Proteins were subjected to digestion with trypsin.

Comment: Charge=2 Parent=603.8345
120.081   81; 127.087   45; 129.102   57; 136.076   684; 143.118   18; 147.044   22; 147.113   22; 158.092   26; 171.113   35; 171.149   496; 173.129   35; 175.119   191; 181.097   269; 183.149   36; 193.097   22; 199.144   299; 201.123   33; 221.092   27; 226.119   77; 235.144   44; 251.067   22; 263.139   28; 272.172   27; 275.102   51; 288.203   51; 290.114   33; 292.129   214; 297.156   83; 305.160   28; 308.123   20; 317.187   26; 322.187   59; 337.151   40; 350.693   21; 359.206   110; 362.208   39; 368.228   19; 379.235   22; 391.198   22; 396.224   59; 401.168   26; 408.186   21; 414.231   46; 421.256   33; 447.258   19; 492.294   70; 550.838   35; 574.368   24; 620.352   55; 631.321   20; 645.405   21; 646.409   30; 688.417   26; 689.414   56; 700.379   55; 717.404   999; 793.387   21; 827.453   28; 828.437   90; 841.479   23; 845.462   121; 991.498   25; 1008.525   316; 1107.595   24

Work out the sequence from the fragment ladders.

Charge 2+ and m/z 603.8345 put the neutral mass of the precursor at 1205.654 Da.

The y series goes from the C-terminus, and its starting value is water plus a proton (19.018):
y1 175.119: +156.101 = R
y2 322.187: +147.068 = F
y3 421.256: +99.069 = V
y4 492.294: +71.038 = A
y5 620.352: +128.058 = Q
y6 717.404: +97.052 = P
y7 845.462: +128.058 = Q
y8 1008.525: +163.063 = Y
y9 1107.595: +99.070 = V
From the last y ion up to MH+: 99.07 = V

b series, N-terminal end first, starting from the mass of a proton (1.007):
b2 199.144: +198.137 = maybe V + V
b3 362.208: +163.064 = Y

The matched sequence, VVYQPQAVFR, has a theoretical mass of 1205.656 Da.

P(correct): 0.99
Assigned peaks: {"immonium F": 120.081, "immonium Y": 136.076, "internal-AV-28": 143.118, "y1-17": 158.092, "internal-AV": 171.113, "a2": 171.149, "y1": 175.119, "b2": 199.144, "internal-QP": 226.119, "internal-VY-28": 235.144, "internal-VY": 263.139, "internal-YQ": 292.129, "internal-PQA": 297.156, "y2-17": 305.160, "y2": 322.187, "y6-17^2": 350.693, "y6^2": 359.206, "b3": 362.208, "internal-VYQ": 391.198, "internal-PQAV": 396.224, "y3": 421.256, "y4": 492.294, "y5": 620.352, "y6-17": 700.379, "y6": 717.404, "y7-17": 828.437, "y7": 845.462, "y8-17": 991.498, "y8": 1008.525, "y9": 1107.595}